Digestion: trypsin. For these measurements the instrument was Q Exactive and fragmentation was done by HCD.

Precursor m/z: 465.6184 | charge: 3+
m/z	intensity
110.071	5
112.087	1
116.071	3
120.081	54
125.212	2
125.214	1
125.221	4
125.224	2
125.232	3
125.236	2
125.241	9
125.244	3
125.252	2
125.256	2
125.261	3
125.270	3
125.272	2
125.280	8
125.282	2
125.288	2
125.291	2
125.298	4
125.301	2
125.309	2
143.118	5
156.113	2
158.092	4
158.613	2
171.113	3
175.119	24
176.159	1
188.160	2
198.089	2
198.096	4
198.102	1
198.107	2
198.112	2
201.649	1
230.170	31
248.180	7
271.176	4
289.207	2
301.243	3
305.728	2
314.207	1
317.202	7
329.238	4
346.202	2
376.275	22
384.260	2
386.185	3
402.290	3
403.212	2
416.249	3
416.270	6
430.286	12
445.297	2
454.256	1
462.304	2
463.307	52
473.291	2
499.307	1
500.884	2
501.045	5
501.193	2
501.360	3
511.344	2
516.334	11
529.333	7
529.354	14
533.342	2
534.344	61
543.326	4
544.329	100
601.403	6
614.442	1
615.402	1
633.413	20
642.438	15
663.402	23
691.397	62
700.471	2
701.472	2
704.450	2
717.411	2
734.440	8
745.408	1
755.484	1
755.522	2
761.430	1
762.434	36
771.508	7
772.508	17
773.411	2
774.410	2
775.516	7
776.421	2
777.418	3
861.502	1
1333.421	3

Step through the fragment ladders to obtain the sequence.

With a charge of 3+, the precursor at m/z 465.6184 amounts to 1393.833 Da as a neutral molecule.

The y series goes from the C-terminus, and its starting value is water plus a proton (19.018):
y1 376.275: +357.257 = K(+229.16)
y2 463.307: +87.032 = S
y3 534.344: +71.037 = A
y4 633.413: +99.069 = V
y5 704.450: +71.037 = A
Last y ion to whole peptide (MH+): 690.39 = an unread stretch

Series: b; read from: N-terminus; start: a proton (1.007):
b1 317.202: +316.195 = S with the terminal +229.16
b2 430.286: +113.084 = L/I
b3 544.329: +114.043 = N
b4 691.397: +147.068 = F
b5 762.434: +71.037 = A
b6 861.502: +99.068 = V
Last b ion to whole peptide (MH+, less water): 515.33 = an unread stretch

matched_peptide = [TMT6plex]-SLNFAVASK[TMT6plex]; calculated_mass = 1393.833 Da. Caveat: nothing in these steps tells L from I.

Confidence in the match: 99%
Peak labels: 120.081: Imm-F, 143.118: internal AV-CO, 171.113: internal AV, 230.170: tag ion, 289.207: a1, 317.202: b1, 376.275: y1, 402.290: a2, 430.286: b2, 445.297: y2-H2O, 463.307: y2, 516.334: a3, 534.344: y3, 544.329: b3, 615.402: y4-H2O, 633.413: y4, 663.402: a4, 691.397: b4, 704.450: y5, 734.440: a5, 745.408: b5-NH3, 762.434: b5, 861.502: b6